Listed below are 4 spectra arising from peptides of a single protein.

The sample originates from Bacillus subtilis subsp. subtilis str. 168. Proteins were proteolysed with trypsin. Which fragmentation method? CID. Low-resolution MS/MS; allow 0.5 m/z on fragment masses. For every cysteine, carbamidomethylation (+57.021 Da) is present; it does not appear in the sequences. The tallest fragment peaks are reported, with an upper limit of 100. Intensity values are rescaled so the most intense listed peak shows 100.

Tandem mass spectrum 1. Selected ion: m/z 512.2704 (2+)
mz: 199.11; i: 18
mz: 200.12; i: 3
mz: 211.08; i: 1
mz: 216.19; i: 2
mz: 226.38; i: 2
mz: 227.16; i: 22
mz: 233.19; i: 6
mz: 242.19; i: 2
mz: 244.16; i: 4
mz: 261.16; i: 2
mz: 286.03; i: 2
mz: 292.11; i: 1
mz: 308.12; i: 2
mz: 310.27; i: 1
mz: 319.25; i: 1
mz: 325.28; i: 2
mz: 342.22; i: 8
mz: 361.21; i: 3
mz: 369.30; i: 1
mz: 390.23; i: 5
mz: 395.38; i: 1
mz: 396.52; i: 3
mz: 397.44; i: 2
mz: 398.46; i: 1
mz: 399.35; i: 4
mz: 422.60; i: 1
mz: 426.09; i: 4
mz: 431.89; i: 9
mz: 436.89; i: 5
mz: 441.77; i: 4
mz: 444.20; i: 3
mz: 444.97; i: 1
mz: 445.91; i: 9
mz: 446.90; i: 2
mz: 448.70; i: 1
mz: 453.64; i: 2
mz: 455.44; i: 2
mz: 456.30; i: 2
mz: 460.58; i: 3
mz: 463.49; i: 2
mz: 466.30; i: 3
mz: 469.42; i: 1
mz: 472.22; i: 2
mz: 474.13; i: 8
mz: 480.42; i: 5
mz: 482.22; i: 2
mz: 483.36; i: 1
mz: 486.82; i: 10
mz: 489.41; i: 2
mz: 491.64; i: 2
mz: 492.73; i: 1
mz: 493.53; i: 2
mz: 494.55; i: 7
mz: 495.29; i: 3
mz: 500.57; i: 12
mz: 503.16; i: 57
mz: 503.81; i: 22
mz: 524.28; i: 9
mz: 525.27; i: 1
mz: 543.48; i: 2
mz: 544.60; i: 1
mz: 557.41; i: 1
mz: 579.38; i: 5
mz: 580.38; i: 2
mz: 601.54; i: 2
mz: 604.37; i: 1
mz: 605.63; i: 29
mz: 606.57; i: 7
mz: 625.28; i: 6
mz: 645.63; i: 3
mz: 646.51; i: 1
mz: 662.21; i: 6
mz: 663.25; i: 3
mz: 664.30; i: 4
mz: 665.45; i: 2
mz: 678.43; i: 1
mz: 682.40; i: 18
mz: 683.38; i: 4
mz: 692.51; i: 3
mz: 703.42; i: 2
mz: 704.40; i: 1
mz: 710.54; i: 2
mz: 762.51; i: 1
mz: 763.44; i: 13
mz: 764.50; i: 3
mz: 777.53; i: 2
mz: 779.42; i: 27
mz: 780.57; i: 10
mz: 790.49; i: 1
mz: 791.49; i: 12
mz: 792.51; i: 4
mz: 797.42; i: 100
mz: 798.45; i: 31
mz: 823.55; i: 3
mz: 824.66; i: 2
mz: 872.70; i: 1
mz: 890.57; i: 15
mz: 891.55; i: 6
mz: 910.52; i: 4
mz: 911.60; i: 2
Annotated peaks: 233.19 = y2, 361.21 = y3, 524.28 = y4, 625.28 = y5, 682.40 = y6, 797.42 = y7, 910.52 = y8, 227.16 = b2, 342.22 = b3, 791.49 = b7, 890.57 = b8, 445.91 = b8 2+, 664.30 = y6-H2O, 779.42 = y7-H2O, 482.22 = b5-H2O, 199.11 = a2, 503.16 = p-H2O 2+, 525.27 = y4 iso1, 665.45 = y6-H2O iso1, 683.38 = y6 iso1, 780.57 = y7-H2O iso1, 792.51 = b7 iso1, 798.45 = y7 iso1, 891.55 = b8 iso1, 911.60 = y8 iso1
Putative peptide: LLDGTYKVD, probability 99%

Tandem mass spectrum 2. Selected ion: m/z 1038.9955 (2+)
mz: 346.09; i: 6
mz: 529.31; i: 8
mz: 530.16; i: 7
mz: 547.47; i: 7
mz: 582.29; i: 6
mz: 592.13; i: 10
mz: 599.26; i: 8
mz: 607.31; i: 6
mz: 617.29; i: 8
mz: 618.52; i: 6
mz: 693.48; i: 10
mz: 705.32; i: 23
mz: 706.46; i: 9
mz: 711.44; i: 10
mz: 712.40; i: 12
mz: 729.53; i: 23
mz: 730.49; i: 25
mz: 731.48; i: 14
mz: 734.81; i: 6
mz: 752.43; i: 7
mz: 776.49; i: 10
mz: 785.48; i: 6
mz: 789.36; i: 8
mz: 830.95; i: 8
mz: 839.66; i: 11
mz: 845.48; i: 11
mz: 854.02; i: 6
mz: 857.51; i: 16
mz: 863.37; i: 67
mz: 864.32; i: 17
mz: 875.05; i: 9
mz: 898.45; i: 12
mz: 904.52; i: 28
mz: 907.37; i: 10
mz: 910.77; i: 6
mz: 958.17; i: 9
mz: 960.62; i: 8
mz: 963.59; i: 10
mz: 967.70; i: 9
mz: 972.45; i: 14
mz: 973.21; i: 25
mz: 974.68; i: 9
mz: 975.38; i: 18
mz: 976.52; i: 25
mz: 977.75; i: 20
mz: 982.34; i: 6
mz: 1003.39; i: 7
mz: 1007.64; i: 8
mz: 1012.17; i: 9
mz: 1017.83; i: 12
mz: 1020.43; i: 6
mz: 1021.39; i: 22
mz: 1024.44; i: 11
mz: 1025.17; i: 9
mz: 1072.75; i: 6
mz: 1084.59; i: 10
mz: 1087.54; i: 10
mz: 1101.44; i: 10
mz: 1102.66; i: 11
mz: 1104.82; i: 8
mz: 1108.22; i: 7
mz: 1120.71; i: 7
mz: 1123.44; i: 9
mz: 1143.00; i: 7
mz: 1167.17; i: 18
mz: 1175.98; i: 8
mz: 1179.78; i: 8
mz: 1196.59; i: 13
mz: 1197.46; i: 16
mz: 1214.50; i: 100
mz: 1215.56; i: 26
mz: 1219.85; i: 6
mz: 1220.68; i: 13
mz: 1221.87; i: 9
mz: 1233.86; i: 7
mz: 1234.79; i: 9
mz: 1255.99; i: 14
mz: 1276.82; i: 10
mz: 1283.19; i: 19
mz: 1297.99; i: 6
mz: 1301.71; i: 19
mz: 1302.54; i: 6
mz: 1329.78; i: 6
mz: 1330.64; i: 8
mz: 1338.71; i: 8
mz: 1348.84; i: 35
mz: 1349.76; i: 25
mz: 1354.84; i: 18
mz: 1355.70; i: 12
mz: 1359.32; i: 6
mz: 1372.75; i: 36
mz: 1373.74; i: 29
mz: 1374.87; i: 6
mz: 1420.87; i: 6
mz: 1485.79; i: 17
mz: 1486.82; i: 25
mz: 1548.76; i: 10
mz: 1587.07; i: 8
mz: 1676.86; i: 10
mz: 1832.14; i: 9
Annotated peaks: 705.32 = y6, 776.49 = y7, 863.37 = y8, 976.52 = y9, 1220.68 = y11, 1348.84 = y12, 1548.76 = y14, 1676.86 = y15, 529.31 = b5, 729.53 = b7, 857.51 = b8, 972.45 = b9, 1101.44 = b10, 1214.50 = b11, 1301.71 = b12, 1372.75 = b13, 1485.79 = b14, 845.48 = y8-H2O, 1087.54 = y10-H2O, 1330.64 = y12-H2O, 599.26 = b6-NH3, 711.44 = b7-H2O, 712.40 = b7-NH3, 1084.59 = b10-NH3, 1196.59 = b11-H2O, 706.46 = y6 iso1, 864.32 = y8 iso1, 1215.56 = b11 iso1, 1221.87 = y11 iso1, 1302.54 = b12 iso1, 1349.76 = y12 iso1, 1373.74 = b13 iso1
Putative peptide: ATDLQSIQDEISALTDEID, probability 99%

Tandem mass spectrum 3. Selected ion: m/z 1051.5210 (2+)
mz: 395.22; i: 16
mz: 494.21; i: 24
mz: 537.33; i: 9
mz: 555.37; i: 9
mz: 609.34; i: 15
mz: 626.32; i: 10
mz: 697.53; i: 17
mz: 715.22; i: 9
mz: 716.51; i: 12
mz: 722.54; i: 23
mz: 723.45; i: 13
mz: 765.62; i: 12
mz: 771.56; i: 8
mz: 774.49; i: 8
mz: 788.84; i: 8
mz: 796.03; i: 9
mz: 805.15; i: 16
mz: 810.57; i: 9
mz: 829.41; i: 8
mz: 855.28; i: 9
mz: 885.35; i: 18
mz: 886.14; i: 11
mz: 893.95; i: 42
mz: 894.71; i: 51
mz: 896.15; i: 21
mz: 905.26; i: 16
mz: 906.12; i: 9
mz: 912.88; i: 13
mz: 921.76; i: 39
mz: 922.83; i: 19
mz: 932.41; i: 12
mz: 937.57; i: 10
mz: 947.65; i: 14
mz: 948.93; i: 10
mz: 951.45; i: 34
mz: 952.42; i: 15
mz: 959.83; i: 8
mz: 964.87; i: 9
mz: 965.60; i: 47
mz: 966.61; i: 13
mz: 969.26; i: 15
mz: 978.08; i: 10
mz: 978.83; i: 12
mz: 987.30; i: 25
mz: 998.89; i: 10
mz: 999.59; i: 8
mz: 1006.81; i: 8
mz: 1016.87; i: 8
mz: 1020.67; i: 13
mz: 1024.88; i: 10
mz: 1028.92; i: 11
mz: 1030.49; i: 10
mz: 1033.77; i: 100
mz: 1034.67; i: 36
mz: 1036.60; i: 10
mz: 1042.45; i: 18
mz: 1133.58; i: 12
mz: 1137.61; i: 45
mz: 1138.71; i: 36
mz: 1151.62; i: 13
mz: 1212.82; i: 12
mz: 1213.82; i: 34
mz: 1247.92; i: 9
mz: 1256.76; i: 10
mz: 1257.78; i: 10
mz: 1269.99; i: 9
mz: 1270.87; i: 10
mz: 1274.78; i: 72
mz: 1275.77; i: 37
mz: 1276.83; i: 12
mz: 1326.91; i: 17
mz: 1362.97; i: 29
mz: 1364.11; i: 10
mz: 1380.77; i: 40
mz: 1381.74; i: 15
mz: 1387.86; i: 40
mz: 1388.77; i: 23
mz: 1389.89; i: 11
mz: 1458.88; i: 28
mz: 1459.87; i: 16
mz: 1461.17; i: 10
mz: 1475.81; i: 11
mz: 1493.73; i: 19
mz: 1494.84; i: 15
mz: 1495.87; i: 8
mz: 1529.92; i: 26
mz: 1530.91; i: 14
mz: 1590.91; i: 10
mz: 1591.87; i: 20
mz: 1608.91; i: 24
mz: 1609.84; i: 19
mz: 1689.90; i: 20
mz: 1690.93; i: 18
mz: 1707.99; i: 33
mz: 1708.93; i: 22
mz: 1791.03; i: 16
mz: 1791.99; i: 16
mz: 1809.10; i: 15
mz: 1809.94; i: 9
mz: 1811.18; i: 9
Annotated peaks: 395.22 = y3, 609.34 = y5, 722.54 = y6, 1137.61 = y10, 1274.78 = y11, 1387.86 = y12, 1458.88 = y13, 1529.92 = y14, 765.62 = y14 2+, 893.95 = y17 2+, 987.30 = y19 2+, 965.60 = b10, 1151.62 = b12, 1380.77 = b14, 1493.73 = b15, 1608.91 = b16, 1707.99 = b17, 1809.10 = b18, 1256.76 = y11-H2O, 1257.78 = y11-NH3, 555.37 = b6-H2O, 626.32 = b7-H2O, 697.53 = b8-H2O, 810.57 = b9-H2O, 947.65 = b10-H2O, 1475.81 = b15-H2O, 1590.91 = b16-H2O, 1591.87 = b16-NH3, 1689.90 = b17-H2O, 1791.03 = b18-H2O, 937.57 = a10, 951.45 = y8 or y18 2+, 723.45 = y6 iso1, 966.61 = b10 iso1, 1138.71 = y10 iso1, 1275.77 = y11 iso1, 1381.74 = b14 iso1, 1388.77 = y12 iso1, 1459.87 = y13 iso1, 1494.84 = b15 iso1, 1530.91 = y14 iso1, 1609.84 = b16 iso1, 1708.93 = b17 iso1, 1809.94 = b18 iso1
Putative peptide: EADGSIAALHSVNDLDVTKF, probability 99%

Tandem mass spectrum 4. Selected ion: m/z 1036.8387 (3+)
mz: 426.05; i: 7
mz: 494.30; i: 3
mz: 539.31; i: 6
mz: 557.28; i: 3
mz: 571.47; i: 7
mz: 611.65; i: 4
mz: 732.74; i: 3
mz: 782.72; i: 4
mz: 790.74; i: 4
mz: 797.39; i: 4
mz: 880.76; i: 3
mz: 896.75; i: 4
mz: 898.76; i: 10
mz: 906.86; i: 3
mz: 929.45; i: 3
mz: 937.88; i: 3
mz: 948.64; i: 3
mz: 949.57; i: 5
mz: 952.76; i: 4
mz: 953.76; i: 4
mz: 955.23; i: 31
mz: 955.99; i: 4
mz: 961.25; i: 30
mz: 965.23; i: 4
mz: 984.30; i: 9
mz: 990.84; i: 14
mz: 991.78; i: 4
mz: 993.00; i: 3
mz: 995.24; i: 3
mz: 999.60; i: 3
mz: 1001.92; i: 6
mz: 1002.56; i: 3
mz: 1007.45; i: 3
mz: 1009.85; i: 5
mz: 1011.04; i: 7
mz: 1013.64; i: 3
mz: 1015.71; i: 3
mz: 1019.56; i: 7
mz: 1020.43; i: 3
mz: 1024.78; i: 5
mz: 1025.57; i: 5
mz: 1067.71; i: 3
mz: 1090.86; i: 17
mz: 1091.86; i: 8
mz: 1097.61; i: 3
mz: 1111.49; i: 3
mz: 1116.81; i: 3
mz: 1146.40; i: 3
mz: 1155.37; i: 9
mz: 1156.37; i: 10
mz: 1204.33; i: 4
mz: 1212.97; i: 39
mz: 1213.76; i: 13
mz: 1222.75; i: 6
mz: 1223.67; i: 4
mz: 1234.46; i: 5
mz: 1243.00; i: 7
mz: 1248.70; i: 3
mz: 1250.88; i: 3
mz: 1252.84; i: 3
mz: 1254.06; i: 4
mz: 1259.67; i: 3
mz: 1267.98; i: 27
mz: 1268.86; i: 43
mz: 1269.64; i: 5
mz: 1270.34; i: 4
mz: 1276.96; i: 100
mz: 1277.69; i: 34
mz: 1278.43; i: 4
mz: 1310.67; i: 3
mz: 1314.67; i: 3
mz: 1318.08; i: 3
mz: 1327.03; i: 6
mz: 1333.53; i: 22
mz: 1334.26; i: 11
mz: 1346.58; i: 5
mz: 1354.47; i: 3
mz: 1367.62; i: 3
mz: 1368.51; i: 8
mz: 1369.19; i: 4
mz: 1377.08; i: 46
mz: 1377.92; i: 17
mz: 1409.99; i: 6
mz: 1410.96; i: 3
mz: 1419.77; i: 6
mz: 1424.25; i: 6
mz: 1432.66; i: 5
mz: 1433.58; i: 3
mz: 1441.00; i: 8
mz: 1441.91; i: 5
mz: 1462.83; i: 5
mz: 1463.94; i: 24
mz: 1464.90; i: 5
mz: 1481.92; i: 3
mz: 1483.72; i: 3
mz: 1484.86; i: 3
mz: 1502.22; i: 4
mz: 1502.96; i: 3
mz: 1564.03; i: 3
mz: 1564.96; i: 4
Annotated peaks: 1222.75 = y11, 898.76 = y16 2+, 955.23 = y17 2+, 990.84 = y18 2+, 1090.86 = y20 2+, 1155.37 = y21 2+, 1212.97 = y22 2+, 1276.96 = y23 2+, 1333.53 = y24 2+, 1377.08 = y25 2+, 961.25 = y26 3+, 557.28 = b5, 929.45 = b8, 539.31 = b5-H2O, 1267.98 = y23-H2O 2+ or y23-NH3 2+, 1223.67 = y11 iso1
Putative peptide: DLQSIQDEISALTDEIDGISNRTEFNGK, probability 99%

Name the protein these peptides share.
Flagellin (hag, P02968).

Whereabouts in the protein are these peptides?
ATDLQSIQDEISALTDEID (106-124), DLQSIQDEISALTDEIDGISNRTEFNGK (108-135), LLDGTYKVD (137-145), EADGSIAALHSVNDLDVTKF (183-202).

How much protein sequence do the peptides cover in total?
covered=59; length=304 residues; coverage=19%